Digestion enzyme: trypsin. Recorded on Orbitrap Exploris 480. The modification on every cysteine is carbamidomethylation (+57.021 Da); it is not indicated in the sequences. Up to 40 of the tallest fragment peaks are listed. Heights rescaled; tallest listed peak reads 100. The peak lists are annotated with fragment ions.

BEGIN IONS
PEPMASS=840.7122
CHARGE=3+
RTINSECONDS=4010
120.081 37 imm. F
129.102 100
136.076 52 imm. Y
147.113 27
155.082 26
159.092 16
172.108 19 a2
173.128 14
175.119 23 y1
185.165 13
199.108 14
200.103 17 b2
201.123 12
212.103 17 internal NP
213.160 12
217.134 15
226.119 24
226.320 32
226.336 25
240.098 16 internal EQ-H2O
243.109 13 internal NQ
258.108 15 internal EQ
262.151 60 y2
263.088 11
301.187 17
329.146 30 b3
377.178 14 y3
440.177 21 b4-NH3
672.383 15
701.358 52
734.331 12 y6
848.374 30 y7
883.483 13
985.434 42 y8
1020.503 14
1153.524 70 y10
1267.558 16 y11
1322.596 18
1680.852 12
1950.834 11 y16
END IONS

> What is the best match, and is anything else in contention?
QAEQLFNQMYNPAHNIEDDSR (99%)

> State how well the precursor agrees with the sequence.
That is an error of +0.5 ppm, since the calculated m/z is 840.7118.

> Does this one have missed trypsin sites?
Missed sites: 0.